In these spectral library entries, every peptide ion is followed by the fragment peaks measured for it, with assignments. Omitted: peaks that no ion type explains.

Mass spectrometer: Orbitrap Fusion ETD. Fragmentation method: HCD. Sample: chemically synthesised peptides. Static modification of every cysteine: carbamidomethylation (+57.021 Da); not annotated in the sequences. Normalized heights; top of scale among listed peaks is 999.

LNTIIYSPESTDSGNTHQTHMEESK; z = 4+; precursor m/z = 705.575
110.071 101 = imm. H
136.076 440 = imm. Y
147.112 101 = y1
185.092 91 = int SP
187.144 120 = int TI-CO
197.128 186 = int TI-H2O
199.107 116 = int PE-CO
215.139 114 = int TI
223.108 84 = int YS-CO
227.102 334 = int PE
228.134 326 = b2
234.144 100 = y2
251.101 93 = int YS
311.172 289 = b3-H2O
314.135 89 = int SPE
329.182 464 = b3
424.255 255 = b4-H2O
442.269 90 = b4
492.238 89 = y4
530.206 78 = int PESTD
672.285 958 = y18^3
699.809 182 = y12^2
701.296 224 = y19^3
743.327 584 = y13^2
800.836 449 = y14^2
842.362 88 = y15-H2O^2
851.363 347 = y15^2
885.884 197 = y16-H2O^2
886.371 91 = y16-NH3^2
894.872 999 = y16^2
950.381 187 = y17-H2O^2
959.394 350 = y17^2
998.938 200 = y18-H2O^2
999.427 89 = y18-NH3^2
1007.921 988 = y18^2
1042.431 91 = y19-H2O^2
1051.432 530 = y19^2
1132.977 264 = y20^2
1189.494 95 = y21^2
P(correct): 99%

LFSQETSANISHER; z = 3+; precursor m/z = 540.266
102.055 34 = imm. E
110.071 131 = imm. H
120.081 623 = imm. F
159.076 35 = int SA
173.128 59 = int IS-CO
175.118 171 = y1
201.123 114 = int IS
216.097 267 = int SQ
233.164 766 = a2
258.109 39 = int QE
261.159 227 = b2
345.141 65 = int SQE
441.219 66 = y3
507.746 92 = y9^2
528.254 296 = y4
534.260 150 = parent-H2O^3
563.262 184 = y10-H2O^2
572.271 317 = y10^2
627.297 125 = y11-H2O^2
627.791 176 = y11-NH3^2
636.293 101 = y11^2
670.811 136 = y12-H2O^2
671.304 163 = y12-NH3^2
679.816 999 = y12^2
744.345 175 = y13-H2O^2
753.352 221 = y13^2
755.378 189 = y6
826.411 153 = y7
913.435 225 = y8
1014.505 268 = y9
1143.532 253 = y10
1144.550 54 = y10 iso1
P(correct): 99%